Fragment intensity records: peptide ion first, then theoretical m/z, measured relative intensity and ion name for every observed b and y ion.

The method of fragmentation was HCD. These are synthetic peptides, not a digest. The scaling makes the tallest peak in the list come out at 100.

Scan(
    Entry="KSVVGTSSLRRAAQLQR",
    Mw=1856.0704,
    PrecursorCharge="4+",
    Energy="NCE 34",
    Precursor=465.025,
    ions=[(576.999,100,"y16(3+)"),(547.988,29,"y15(3+)"),(514.966,24,"y14(3+)"),(481.943,11,"y13(3+)"),(175.119,6,"y1"),(722.411,6,"y13(2+)"),(771.945,6,"y14(2+)"),(693.900,2,"y12(2+)"),(686.394,1,"y6")]
)

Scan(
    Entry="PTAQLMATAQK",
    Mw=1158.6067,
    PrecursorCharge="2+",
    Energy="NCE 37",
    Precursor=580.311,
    ions=[(649.334,100,"y6"),(398.203,95,"b4"),(199.108,85,"b2"),(518.293,83,"y5"),(447.256,79,"y4"),(762.418,75,"y7"),(346.208,71,"y3"),(961.514,71,"y9"),(147.113,61,"y1"),(275.171,51,"y2"),(511.287,43,"b5"),(1062.561,41,"y10"),(270.145,39,"b3"),(890.476,27,"y8"),(642.328,25,"b6"),(713.365,10,"b7"),(885.450,5,"b9"),(814.413,4,"b8")]
)

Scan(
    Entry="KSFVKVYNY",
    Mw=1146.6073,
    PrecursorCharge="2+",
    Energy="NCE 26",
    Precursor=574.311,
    ions=[(1019.520,100,"y8"),(932.488,44,"y7"),(852.498,30,"b7"),(462.271,27,"b4"),(686.351,27,"y5"),(296.124,24,"y2"),(182.081,20,"y1"),(689.434,20,"b6"),(785.419,18,"y6"),(483.774,17,"b8(2+)"),(216.134,14,"b2"),(459.187,11,"y3"),(966.541,11,"b8"),(590.366,9,"b5"),(466.747,5,"y7(2+)"),(363.203,4,"b3"),(558.256,4,"y4"),(426.753,2,"b7(2+)")]
)

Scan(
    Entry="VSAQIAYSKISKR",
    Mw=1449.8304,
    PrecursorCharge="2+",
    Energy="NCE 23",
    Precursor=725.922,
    ions=[(952.557,100,"y8"),(632.872,65,"y11(2+)"),(676.388,51,"y12(2+)"),(881.520,49,"y7"),(1065.641,43,"y9"),(386.203,39,"b4"),(718.457,39,"y6"),(175.119,31,"y1"),(597.354,27,"y10(2+)"),(499.287,26,"b5"),(390.246,22,"y3"),(1276.726,16,"b12"),(533.324,14,"y9(2+)"),(570.325,14,"b6"),(1061.599,14,"b10"),(503.330,13,"y4"),(631.425,11,"y5"),(733.388,8,"b7"),(187.108,6,"b2"),(476.782,6,"y8(2+)"),(1193.700,5,"y10")]
)

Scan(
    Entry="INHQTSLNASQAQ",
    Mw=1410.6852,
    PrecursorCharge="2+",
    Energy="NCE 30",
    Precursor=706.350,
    ions=[(218.114,100,"y2"),(147.076,86,"y1"),(979.496,35,"b9"),(908.458,26,"b8"),(490.251,22,"b9(2+)"),(794.416,19,"b7"),(493.252,18,"b4"),(594.299,18,"b5"),(1194.586,18,"b11"),(1066.528,17,"b10"),(1265.623,16,"b12"),(633.315,15,"b12(2+)"),(681.331,15,"b6"),(454.733,13,"b8(2+)"),(533.767,13,"b10(2+)"),(365.193,11,"b3"),(433.204,10,"y4"),(346.172,9,"y3"),(597.797,7,"b11(2+)"),(228.134,5,"b2"),(618.284,5,"y6"),(504.241,4,"y5"),(731.368,2,"y7")]
)

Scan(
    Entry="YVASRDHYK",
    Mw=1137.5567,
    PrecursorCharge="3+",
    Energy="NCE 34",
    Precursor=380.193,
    ions=[(147.113,100,"y1"),(310.176,74,"y2"),(438.720,68,"y7(2+)"),(488.254,39,"y8(2+)"),(447.235,29,"y3"),(876.432,22,"y7"),(829.395,17,"b7"),(805.395,16,"y6"),(403.201,14,"y6(2+)"),(263.139,10,"b2"),(334.176,9,"b3"),(415.201,7,"b7(2+)"),(562.262,5,"y4"),(421.208,3,"b4"),(692.336,2,"b6"),(718.363,2,"y5")]
)

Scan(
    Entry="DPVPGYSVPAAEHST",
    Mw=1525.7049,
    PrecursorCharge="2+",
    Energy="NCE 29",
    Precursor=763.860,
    ions=[(712.326,100,"y7"),(1215.564,80,"y12"),(608.286,75,"y12(2+)"),(213.087,59,"b2"),(312.155,51,"b3"),(344.156,15,"y3"),(898.427,14,"y9"),(1118.511,11,"y11"),(811.394,8,"y8"),(657.820,7,"y13(2+)"),(544.236,6,"y5"),(473.199,5,"y4"),(1061.490,5,"y10"),(409.208,3,"b4"),(615.273,3,"y6"),(629.293,3,"b6"),(815.393,2,"b8"),(207.098,1,"y2"),(466.230,1,"b5"),(1314.632,1,"y13")]
)

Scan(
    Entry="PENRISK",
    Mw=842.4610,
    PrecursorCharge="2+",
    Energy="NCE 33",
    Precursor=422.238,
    ions=[(746.416,100,"y6"),(617.373,63,"y5"),(497.247,22,"b4"),(227.103,14,"b2"),(147.113,13,"y1"),(234.145,13,"y2"),(249.127,11,"b4(2+)"),(697.363,9,"b6"),(610.331,7,"b5"),(305.669,5,"b5(2+)"),(349.185,5,"b6(2+)"),(503.330,4,"y4"),(309.190,2,"y5(2+)"),(341.146,2,"b3"),(347.229,2,"y3"),(373.711,2,"y6(2+)")]
)

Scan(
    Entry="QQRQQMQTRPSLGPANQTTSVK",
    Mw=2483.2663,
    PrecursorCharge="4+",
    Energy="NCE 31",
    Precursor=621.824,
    ions=[(770.394,100,"b13(2+)"),(777.410,28,"y7"),(535.309,22,"y5"),(854.439,19,"b15(2+)"),(473.254,16,"y9(2+)"),(147.113,15,"y1"),(848.447,15,"y8"),(663.367,10,"y6"),(434.261,9,"y4"),(741.883,9,"b12(2+)"),(743.390,9,"y20(3+)"),(728.399,7,"y14(2+)"),(842.952,7,"y16(2+)"),(911.460,7,"b16(2+)"),(333.213,6,"y3"),(778.923,6,"y15(2+)"),(246.181,4,"y2"),(335.175,4,"b5(2+)"),(593.299,4,"b9(2+)"),(685.341,4,"b11(2+)"),(908.473,4,"y17(2+)"),(945.500,4,"y9"),(271.146,3,"b4(2+)"),(389.209,3,"y7(2+)"),(501.764,3,"y10(2+)"),(513.932,3,"b13(3+)"),(541.284,3,"b4"),(650.662,3,"b17(3+)"),(669.343,3,"b5"),(786.077,3,"y21(3+)"),(413.226,1,"b3"),(928.442,1,"b7")]
)

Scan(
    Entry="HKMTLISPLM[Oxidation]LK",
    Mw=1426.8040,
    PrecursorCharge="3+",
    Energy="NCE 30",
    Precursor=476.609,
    ions=[(617.369,100,"y5"),(704.401,99,"y6"),(309.188,74,"y5(2+)"),(611.333,47,"b5"),(352.704,25,"y6(2+)"),(520.316,23,"y4"),(817.485,17,"y7"),(407.232,14,"y3"),(306.170,11,"b5(2+)"),(266.161,10,"b2"),(724.417,10,"b6"),(397.202,8,"b3"),(147.113,7,"y1"),(498.249,7,"b4"),(260.197,6,"y2"),(406.228,6,"b7(2+)"),(362.712,5,"b6(2+)"),(811.449,5,"b7")]
)

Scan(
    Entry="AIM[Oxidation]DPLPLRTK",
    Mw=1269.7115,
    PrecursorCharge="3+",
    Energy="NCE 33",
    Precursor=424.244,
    ions=[(614.398,100,"y5"),(824.535,21,"y7"),(307.703,16,"y5(2+)"),(447.191,13,"b4"),(517.346,9,"y4"),(412.771,8,"y7(2+)"),(185.128,7,"b2"),(544.244,7,"b5"),(727.482,5,"y6"),(332.164,4,"b3"),(404.262,4,"y3"),(543.802,4,"y9(2+)"),(147.113,3,"y1"),(939.562,2,"y8"),(470.285,1,"y8(2+)")]
)

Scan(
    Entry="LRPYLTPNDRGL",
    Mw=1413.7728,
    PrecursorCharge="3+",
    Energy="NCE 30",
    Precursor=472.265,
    ions=[(671.347,100,"y6"),(336.177,64,"y6(2+)"),(643.393,49,"b5"),(530.309,28,"b4"),(574.294,28,"y5"),(744.440,18,"b6"),(372.724,17,"b6(2+)"),(460.251,8,"y4"),(270.192,6,"b2"),(322.200,6,"b5(2+)"),(345.224,6,"y3"),(772.395,6,"y7"),(386.701,5,"y7(2+)"),(132.102,3,"y1")]
)